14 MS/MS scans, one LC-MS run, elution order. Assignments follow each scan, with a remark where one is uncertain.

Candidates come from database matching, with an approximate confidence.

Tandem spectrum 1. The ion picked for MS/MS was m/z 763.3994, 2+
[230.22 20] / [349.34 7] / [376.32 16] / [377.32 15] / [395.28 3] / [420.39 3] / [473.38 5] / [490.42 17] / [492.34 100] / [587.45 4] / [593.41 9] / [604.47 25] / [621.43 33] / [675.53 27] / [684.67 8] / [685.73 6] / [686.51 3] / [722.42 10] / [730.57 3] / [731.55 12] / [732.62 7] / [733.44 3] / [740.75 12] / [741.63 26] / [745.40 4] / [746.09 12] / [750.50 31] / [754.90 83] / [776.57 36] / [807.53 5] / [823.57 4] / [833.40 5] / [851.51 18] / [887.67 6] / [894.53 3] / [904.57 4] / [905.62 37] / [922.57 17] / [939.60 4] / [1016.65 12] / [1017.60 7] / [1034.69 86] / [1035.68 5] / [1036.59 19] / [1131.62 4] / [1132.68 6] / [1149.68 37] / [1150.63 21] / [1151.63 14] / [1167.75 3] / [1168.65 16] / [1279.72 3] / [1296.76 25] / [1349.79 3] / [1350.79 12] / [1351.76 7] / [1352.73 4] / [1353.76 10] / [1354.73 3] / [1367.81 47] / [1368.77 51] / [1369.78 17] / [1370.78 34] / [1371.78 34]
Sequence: [TMT6plex]-FDEETANNK[TMT6plex] (99%)
Molecular formula: C60[13C]8H106N14[15N]2O23; Matched intensity: 53%; Residues the ladder does not order: none
Marked peaks: 349.34 -> a1, 376.32 -> y1, 377.32 -> b1, 473.38 -> y2-17, 490.42 -> y2, 492.34 -> b2, 587.45 -> y3-17, 593.41 -> a3, 604.47 -> y3, 621.43 -> b3, 675.53 -> y4, 722.42 -> a4, 750.50 -> b4, 776.57 -> y5, 823.57 -> a5, 833.40 -> b5-18, 851.51 -> b5, 887.67 -> y6-18, 894.53 -> a6, 904.57 -> b6-18, 905.62 -> y6, 922.57 -> b6, 1016.65 -> y7-18, 1034.69 -> y7, 1035.68 -> y7 iso1, 1036.59 -> b7, 1131.62 -> y8-18, 1149.68 -> y8

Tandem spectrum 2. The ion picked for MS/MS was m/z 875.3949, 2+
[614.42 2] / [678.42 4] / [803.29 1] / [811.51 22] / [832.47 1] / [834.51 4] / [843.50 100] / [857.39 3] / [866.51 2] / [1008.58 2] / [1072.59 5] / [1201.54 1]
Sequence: [TMT6plex]-YIM[Oxidation]C[Carbamidomethyl]GSDEM[Oxidation]NIR (60%)
Marked peaks: 678.42 -> y5, 1072.59 -> b7, 1201.54 -> b8

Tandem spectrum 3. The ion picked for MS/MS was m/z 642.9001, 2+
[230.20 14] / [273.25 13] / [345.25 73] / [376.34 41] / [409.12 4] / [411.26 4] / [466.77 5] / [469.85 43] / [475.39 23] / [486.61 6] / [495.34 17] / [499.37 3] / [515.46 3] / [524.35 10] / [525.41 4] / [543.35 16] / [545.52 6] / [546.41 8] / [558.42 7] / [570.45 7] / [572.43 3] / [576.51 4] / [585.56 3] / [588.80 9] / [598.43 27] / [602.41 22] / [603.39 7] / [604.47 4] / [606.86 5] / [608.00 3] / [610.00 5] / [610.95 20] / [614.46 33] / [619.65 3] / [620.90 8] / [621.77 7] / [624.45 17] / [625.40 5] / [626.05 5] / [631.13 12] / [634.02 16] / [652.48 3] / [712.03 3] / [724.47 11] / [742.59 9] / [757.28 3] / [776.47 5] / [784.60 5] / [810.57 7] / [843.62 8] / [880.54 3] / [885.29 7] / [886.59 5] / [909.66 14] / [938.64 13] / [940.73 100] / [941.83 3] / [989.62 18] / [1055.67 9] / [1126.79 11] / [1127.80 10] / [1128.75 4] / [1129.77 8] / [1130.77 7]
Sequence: [TMT6plex]-DPTVPAVK[TMT6plex] (98%)
Molecular formula: C53[13C]8H103N11[15N]2O16; Matched intensity: 48%; Residues the ladder does not order: V4-P5
Marked peaks: 345.25 -> b1, 376.34 -> y1, 475.39 -> y2, 515.46 -> a3, 543.35 -> b3, 546.41 -> y3, 614.46 -> a4, 624.45 -> b4-18, 625.40 -> b4-18 iso1, 634.02 -> precursor-18^2, 742.59 -> y5, 810.57 -> b6, 843.62 -> y6, 909.66 -> b7, 940.73 -> y7, 941.83 -> y7 iso1

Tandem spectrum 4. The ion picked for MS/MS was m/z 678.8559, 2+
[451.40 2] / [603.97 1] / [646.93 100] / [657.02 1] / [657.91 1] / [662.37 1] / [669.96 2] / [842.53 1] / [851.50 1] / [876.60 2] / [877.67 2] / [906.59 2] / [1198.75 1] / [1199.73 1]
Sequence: [TMT6plex]-M[Oxidation]ELSAEYLR (90%)
Molecular formula: C56[13C]4H98N13[15N]O19S; Matched intensity: 5%; Residues the ladder does not order: M1-E6, Y7-R9
Marked peaks: 451.40 -> y3, 669.96 -> precursor-18^2, 906.59 -> b6

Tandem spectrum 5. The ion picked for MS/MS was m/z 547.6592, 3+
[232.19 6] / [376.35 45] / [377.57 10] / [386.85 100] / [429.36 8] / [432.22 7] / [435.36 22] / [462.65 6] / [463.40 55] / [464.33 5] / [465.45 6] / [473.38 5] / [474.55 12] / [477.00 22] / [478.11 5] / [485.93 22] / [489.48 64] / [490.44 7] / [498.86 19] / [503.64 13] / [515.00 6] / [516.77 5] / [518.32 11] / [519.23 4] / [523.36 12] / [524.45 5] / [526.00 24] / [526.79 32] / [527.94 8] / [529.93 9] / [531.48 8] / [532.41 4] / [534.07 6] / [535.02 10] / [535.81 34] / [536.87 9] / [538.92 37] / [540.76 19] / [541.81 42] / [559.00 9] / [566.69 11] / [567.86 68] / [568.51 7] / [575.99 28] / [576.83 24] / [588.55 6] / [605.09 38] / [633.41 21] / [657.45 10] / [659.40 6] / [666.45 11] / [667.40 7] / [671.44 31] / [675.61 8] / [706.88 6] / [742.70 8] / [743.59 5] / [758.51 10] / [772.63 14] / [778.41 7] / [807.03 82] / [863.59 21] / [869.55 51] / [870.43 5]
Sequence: [TMT6plex]-SPQEPTPSVIK[TMT6plex] (99%)
Molecular formula: C68[13C]8H127N15[15N]2O22; Matched intensity: 44%; Residues the ladder does not order: S1-E4, P5-T6
Marked peaks: 376.35 -> y1, 386.85 -> y5^2, 435.36 -> b6^2, 477.00 -> y7-18^2, 485.93 -> y7^2, 489.48 -> y2, 490.44 -> y2 iso1, 518.32 -> b8-18^2, 541.81 -> precursor-18^3, 567.86 -> b9-18^2, 588.55 -> y3, 633.41 -> b10^2, 671.44 -> b4, 675.61 -> y4, 772.63 -> y5, 869.55 -> b6, 870.43 -> b6 iso1

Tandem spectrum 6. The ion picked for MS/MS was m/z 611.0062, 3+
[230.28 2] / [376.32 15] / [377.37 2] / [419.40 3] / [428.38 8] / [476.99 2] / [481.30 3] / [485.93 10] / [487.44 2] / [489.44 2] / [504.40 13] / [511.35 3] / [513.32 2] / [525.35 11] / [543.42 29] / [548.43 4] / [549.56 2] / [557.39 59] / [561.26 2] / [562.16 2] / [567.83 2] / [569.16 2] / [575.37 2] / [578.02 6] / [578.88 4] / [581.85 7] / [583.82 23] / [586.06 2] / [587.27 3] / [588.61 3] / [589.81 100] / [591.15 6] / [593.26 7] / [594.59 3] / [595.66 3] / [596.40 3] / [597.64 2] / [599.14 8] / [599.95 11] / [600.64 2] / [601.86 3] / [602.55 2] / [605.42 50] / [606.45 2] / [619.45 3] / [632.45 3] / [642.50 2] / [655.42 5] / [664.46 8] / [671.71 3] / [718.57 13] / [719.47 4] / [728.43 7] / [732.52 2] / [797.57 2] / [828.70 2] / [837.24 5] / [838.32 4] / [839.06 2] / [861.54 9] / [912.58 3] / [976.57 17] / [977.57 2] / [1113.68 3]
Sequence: [TMT6plex]-IM[Oxidation]ELEDHITQK[TMT6plex] (99%)
Molecular formula: C74[13C]8H137N17[15N]2O25S; Matched intensity: 43%; Residues the ladder does not order: I1-E3
Marked peaks: 376.32 -> y1, 377.37 -> y1 iso1, 428.38 -> y5^2, 485.93 -> y6^2, 487.44 -> y2-17, 504.40 -> y2, 557.39 -> b7^2, 605.42 -> y3, 606.45 -> y3 iso1, 619.45 -> b3, 655.42 -> b9-18^2, 664.46 -> b9^2, 718.57 -> y4, 728.43 -> b10^2, 732.52 -> b4, 861.54 -> b5, 976.57 -> b6, 977.57 -> b6 iso1, 1113.68 -> b7

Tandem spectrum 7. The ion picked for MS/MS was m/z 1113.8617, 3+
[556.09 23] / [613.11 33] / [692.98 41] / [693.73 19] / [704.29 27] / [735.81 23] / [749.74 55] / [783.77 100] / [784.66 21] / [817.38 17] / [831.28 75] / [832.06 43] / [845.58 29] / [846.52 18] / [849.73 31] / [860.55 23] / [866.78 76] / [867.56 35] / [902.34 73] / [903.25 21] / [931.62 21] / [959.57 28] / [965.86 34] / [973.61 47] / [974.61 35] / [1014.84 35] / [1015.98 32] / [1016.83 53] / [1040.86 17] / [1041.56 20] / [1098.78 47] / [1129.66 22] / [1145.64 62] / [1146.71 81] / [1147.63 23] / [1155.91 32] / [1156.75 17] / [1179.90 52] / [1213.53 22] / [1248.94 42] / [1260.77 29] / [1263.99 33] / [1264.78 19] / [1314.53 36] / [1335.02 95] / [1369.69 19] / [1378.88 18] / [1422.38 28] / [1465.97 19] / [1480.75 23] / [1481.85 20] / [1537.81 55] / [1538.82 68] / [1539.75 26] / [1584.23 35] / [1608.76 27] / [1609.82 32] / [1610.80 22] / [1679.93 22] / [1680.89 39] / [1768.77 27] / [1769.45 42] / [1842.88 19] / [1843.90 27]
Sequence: [TMT6plex]-SGAGVC[Carbamidomethyl]VLHNC[Carbamidomethyl]IYAAGGYDGQDQLNSVER (99%)
Molecular formula: C137[13C]4H220N41[15N]O48S2; Matched intensity: 38%; Residues the ladder does not order: S1-A3, G4-V7, G17-Y18, G20-D22, Q23-R29
Marked peaks: 556.09 -> b9^2, 613.11 -> b10^2, 692.98 -> b11^2, 749.74 -> b12^2, 831.28 -> b13^2, 845.58 -> y7, 846.52 -> y7 iso1, 860.55 -> b7, 866.78 -> b14^2, 902.34 -> b15^2, 965.86 -> y26^3, 973.61 -> b8, 974.61 -> b8 iso1, 1040.86 -> b18^2, 1145.64 -> y10, 1260.77 -> y11, 1480.75 -> y13, 1481.85 -> y13 iso1, 1537.81 -> y14, 1608.76 -> y15, 1609.82 -> y15 iso1, 1679.93 -> y16, 1842.88 -> y17

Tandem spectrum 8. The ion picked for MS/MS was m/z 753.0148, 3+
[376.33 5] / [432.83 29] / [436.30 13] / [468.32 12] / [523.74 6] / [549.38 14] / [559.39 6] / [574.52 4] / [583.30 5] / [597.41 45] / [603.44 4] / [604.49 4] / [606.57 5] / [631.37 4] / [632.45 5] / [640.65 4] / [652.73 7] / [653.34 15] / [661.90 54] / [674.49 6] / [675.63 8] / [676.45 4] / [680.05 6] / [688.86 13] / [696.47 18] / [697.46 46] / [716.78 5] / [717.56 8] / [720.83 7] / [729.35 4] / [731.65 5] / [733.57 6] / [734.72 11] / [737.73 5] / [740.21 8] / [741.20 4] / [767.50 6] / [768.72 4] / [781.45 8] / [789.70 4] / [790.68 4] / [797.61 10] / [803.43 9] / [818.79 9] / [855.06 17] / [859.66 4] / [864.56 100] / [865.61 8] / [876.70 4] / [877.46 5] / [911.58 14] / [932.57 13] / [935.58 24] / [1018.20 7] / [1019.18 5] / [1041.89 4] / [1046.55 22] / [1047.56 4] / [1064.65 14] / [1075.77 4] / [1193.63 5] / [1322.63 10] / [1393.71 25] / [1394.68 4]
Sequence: [TMT6plex]-EAEDEENFEAPAFLNM[Oxidation]R (99%)
Molecular formula: C94[13C]4H146N23[15N]O35S; Matched intensity: 70%; Residues the ladder does not order: E1-E3, N15-R17
Marked peaks: 432.83 -> y7^2, 436.30 -> y3, 468.32 -> y8^2, 549.38 -> y4, 559.39 -> b3, 597.41 -> b8^2, 606.57 -> y10^2, 661.90 -> b9^2, 674.49 -> b4, 696.47 -> y5, 697.46 -> b10^2, 767.50 -> y6, 781.45 -> b12^2, 803.43 -> b5, 855.06 -> b13^2, 864.56 -> y7, 865.61 -> y7 iso1, 911.58 -> b14^2, 932.57 -> b6, 935.58 -> y8, 1046.55 -> b7, 1064.65 -> y9, 1193.63 -> b8, 1322.63 -> b9, 1393.71 -> b10, 1394.68 -> b10 iso1

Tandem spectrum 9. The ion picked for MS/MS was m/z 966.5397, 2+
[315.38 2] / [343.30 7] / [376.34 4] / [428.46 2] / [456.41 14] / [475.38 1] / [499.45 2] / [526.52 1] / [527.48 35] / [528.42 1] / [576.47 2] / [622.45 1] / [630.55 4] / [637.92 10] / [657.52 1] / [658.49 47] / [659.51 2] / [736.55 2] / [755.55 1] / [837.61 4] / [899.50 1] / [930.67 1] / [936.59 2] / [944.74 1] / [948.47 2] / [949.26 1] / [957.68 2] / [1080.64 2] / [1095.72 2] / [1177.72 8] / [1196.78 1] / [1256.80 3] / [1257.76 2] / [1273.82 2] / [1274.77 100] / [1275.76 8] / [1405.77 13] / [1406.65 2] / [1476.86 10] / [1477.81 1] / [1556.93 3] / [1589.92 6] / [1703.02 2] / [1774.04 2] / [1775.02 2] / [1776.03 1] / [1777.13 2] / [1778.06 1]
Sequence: [TMT6plex]-LLAMPPNETC[Carbamidomethyl]TVK[TMT6plex] (99%)
Molecular formula: C79[13C]8H148N18[15N]2O24S2; Matched intensity: 90%; Residues the ladder does not order: P6-E8, T11-V12
Marked peaks: 315.38 -> a1, 343.30 -> b1, 376.34 -> y1, 428.46 -> a2, 456.41 -> b2, 499.45 -> a3, 527.48 -> b3, 528.42 -> b3 iso1, 576.47 -> y3, 630.55 -> a4, 637.92 -> y9^2, 658.49 -> b4, 659.51 -> b4 iso1, 736.55 -> y4, 755.55 -> b5, 837.61 -> y5, 1095.72 -> b8, 1177.72 -> y8, 1196.78 -> b9, 1256.80 -> y9-18, 1274.77 -> y9, 1275.76 -> y9 iso1, 1405.77 -> y10, 1406.65 -> y10 iso1, 1476.86 -> y11, 1477.81 -> y11 iso1, 1556.93 -> b12, 1589.92 -> y12

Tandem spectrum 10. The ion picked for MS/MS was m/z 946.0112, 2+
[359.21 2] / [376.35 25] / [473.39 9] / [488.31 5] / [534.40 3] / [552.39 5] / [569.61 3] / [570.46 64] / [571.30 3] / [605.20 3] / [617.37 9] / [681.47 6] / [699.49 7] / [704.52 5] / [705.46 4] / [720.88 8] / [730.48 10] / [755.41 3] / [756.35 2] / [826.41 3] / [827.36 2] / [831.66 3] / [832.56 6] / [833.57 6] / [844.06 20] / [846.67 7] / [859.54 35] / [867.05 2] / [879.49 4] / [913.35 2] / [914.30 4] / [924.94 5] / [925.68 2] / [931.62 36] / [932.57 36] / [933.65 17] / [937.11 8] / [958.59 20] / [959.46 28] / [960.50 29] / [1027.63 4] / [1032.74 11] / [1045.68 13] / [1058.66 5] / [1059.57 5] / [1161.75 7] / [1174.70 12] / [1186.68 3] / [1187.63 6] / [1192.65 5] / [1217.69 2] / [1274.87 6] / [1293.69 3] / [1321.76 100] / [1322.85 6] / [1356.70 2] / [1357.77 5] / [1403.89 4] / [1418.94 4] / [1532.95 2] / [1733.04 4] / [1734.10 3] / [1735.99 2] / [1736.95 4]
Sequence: [TMT6plex]-EEELEVSFEPPK[TMT6plex] (99%)
Molecular formula: C80[13C]8H137N15[15N]2O28; Matched intensity: 61%; Residues the ladder does not order: none
Marked peaks: 376.35 -> y1, 473.39 -> y2, 488.31 -> b2, 552.39 -> y3-18, 570.46 -> y3, 571.30 -> y3 iso1, 617.37 -> b3, 681.47 -> y4-18, 699.49 -> y4, 730.48 -> b4, 831.66 -> a5, 846.67 -> y5, 859.54 -> b5, 933.65 -> y6, 937.11 -> precursor-18^2, 958.59 -> b6, 1027.63 -> b7-18, 1032.74 -> y7, 1045.68 -> b7, 1161.75 -> y8, 1174.70 -> b8-18, 1192.65 -> b8, 1274.87 -> y9, 1293.69 -> a9, 1321.76 -> b9, 1322.85 -> b9 iso1, 1403.89 -> y10, 1532.95 -> y11

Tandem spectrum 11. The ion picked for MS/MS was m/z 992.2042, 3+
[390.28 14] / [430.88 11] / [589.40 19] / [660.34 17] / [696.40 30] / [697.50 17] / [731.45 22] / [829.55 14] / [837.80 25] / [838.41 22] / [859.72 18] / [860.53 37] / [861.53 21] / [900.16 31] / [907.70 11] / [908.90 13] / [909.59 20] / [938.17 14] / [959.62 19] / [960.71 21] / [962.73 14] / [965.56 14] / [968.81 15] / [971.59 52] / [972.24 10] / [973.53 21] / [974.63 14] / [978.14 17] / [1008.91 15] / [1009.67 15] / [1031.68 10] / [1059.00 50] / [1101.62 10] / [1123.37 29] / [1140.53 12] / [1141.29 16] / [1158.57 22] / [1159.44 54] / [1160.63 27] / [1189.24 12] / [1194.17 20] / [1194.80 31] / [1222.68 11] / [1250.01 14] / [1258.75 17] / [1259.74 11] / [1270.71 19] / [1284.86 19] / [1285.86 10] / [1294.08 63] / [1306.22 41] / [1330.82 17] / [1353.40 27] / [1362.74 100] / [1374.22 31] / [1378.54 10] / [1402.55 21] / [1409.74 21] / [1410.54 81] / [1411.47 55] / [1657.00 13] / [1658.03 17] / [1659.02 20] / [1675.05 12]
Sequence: [TMT6plex]-C[Carbamidomethyl]AQAAEVAATVPGAGVGNVGLRPPMVPR (90%)
Molecular formula: C125[13C]4H217N38[15N]O37S2; Matched intensity: 22%; Residues the ladder does not order: A2-Q3, T10-V11, P12-G20, L21-R22, P23-R28
Marked peaks: 390.28 -> b1, 589.40 -> b3, 660.34 -> b4, 696.40 -> y6, 697.50 -> y6 iso1, 731.45 -> b5, 837.80 -> y17^2, 860.53 -> b6, 861.53 -> b6 iso1, 959.62 -> b7, 965.56 -> y8, 973.53 -> y20^2, 1008.91 -> y21^2, 1101.62 -> b9, 1140.53 -> b22^2, 1158.57 -> y24^2, 1657.00 -> y17-17

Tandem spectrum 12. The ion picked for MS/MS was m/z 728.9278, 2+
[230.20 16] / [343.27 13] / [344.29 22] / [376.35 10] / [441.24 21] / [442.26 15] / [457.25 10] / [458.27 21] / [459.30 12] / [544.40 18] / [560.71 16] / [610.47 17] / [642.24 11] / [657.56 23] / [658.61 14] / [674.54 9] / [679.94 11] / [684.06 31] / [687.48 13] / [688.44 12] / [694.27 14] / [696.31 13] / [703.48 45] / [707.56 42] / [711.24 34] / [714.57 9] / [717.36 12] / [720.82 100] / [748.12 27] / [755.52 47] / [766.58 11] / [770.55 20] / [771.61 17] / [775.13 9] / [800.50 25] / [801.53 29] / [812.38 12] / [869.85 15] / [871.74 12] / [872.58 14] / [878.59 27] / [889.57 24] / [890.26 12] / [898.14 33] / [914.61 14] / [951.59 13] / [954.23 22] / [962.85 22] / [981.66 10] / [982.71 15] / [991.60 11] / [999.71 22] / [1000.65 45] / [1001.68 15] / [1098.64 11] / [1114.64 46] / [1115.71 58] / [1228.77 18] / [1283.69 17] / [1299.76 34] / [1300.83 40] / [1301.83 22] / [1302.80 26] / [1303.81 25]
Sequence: [TMT6plex]-LNSILTQPWR (99%)
Molecular formula: C64[13C]4H110N17[15N]O17; Matched intensity: 31%; Residues the ladder does not order: P8-R10
Marked peaks: 343.27 -> b1 or y2-18, 344.29 -> y2-17 or y5^2, 457.25 -> b2 or y7^2, 458.27 -> y3, 544.40 -> b3, 657.56 -> b4, 687.48 -> y5, 720.82 -> precursor-17^2, 770.55 -> b5, 800.50 -> y6, 871.74 -> b6, 981.66 -> b7-18, 982.71 -> b7-17 or y8-18, 999.71 -> b7, 1000.65 -> y8, 1001.68 -> y8 iso1, 1114.64 -> y9

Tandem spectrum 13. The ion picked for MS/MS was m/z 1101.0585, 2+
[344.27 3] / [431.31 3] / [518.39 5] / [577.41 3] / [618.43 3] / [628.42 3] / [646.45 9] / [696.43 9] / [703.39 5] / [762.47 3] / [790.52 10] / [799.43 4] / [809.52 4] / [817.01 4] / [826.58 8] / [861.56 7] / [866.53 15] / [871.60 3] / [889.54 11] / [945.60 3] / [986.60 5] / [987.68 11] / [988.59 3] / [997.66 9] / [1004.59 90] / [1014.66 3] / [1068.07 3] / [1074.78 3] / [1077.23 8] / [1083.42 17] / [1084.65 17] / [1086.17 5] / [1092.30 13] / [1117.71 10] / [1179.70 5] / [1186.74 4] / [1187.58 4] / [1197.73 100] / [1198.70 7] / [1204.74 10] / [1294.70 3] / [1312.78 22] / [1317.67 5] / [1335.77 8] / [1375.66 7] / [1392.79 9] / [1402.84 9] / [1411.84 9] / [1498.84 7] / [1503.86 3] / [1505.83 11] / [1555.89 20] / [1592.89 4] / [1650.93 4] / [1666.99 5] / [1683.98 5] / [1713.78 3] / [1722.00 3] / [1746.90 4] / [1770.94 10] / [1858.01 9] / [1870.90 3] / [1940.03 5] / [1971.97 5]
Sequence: [TMT6plex]-NSSQGSVDLSMGLSSFISR (99%)
Molecular formula: C89[13C]4H154N25[15N]O33S; Matched intensity: 84%; Residues the ladder does not order: S15-I17, S18-R19
Marked peaks: 344.27 -> b1, 431.31 -> b2, 518.39 -> b3, 618.43 -> a4, 628.42 -> b4-18, 646.45 -> b4, 696.43 -> y6, 703.39 -> b5, 762.47 -> a6, 790.52 -> b6, 809.52 -> y7, 861.56 -> a7, 866.53 -> y8, 871.60 -> b7-18, 889.54 -> b7, 986.60 -> b8-18, 987.68 -> b8-17, 988.59 -> b8-17 iso1, 997.66 -> y9, 1004.59 -> b8, 1084.65 -> y10, 1092.30 -> precursor-18^2, 1117.71 -> b9, 1179.70 -> y11-18, 1186.74 -> b10-18, 1197.73 -> y11, 1198.70 -> y11 iso1, 1204.74 -> b10, 1294.70 -> y12-18, 1312.78 -> y12, 1317.67 -> b11-18, 1335.77 -> b11, 1375.66 -> b12-17, 1392.79 -> b12, 1411.84 -> y13, 1498.84 -> y14, 1505.83 -> b13, 1555.89 -> y15, 1592.89 -> b14, 1666.99 -> y16-17, 1683.98 -> y16, 1770.94 -> y17, 1858.01 -> y18, 1940.03 -> b17

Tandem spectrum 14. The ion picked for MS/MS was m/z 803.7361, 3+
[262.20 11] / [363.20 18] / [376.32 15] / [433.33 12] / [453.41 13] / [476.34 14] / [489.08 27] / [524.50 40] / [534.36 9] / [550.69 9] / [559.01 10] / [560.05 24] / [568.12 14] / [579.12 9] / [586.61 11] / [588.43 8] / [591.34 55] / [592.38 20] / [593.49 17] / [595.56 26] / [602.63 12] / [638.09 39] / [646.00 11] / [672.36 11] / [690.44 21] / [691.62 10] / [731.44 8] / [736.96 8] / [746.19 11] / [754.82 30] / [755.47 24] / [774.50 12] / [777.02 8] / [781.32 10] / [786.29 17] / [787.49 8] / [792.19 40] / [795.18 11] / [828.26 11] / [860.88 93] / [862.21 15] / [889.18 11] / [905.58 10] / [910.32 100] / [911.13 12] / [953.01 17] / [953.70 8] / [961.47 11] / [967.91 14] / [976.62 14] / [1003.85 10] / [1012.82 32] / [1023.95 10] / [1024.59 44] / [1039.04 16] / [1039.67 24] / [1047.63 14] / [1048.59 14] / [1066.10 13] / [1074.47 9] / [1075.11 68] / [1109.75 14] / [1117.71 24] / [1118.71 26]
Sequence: [TMT6plex]-NLMMEGAASSAGEQLVDLTSR (99%)
Molecular formula: C96[13C]4H170N27[15N]O36S2; Matched intensity: 41%; Residues the ladder does not order: N1-M3, M4-E5, S9-A11, G12-L15, S20-R21
Marked peaks: 262.20 -> y2, 363.20 -> y3, 476.34 -> y4, 524.50 -> b8^2, 588.43 -> b3, 591.34 -> y5, 592.38 -> y5 iso1, 638.09 -> b11-18^2 or y12^2, 672.36 -> y6-18, 690.44 -> y6, 691.62 -> y6 iso1, 781.32 -> y16^2, 860.88 -> b15^2, 905.58 -> b6, 910.32 -> b16^2, 976.62 -> b7, 1023.95 -> b18^2, 1047.63 -> b8, 1074.47 -> b19^2, 1117.71 -> y10

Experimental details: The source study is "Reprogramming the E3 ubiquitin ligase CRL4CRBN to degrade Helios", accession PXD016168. In terms of species, the sample is from Homo sapiens. Peptides were generated by digestion with trypsin. Mass spectrometer Orbitrap Fusion Lumos, fragmentation CID. Expect fragment mass errors of up to 0.5 m/z.